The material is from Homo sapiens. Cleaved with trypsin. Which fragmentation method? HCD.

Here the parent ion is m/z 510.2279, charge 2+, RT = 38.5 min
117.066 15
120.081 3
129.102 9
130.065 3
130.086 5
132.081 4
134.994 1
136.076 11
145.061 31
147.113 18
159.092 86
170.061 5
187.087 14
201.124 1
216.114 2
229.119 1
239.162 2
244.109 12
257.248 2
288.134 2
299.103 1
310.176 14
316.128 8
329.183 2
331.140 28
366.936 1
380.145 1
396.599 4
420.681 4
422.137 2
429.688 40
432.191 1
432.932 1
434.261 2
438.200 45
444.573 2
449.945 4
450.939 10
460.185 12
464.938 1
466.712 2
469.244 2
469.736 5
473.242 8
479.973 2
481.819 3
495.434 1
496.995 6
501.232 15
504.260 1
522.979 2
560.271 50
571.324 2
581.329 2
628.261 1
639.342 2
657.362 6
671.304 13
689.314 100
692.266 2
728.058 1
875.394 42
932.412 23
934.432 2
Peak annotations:
mz,ion
147.113,y1
310.176,y2
473.242,y3
560.271,y4
689.314,y5
875.394,y6
438.200,y6(2+)
932.412,y7
466.712,y7(2+)
145.061,b2
331.140,b3
460.185,b4
129.102,y1-H2O
130.086,y1-NH3
671.304,y5-H2O
429.688,y6-NH3(2+)
692.266,b6-H2O
117.066,a2
432.191,a4
216.114,int(GW-CO)
244.109,int(GW)
288.134,int(WE-CO)
316.128,int(WE)
380.145,int(ESY)
136.076,immonium Y
159.092,immonium W
Sequence: SGWESYYK (prob. 99%)
Modified residues: none | Theoretical neutral mass: 1018.4396 Da | Matched intensity: 82% | Bond coverage: 7 of 7 | Source protein: X-ray repair cross-complementing protein 6 (XRCC6, P12956) | Taxon: Homo sapiens | Neutral mass: 1018.441 Da | Residues whose order the peaks leave open: none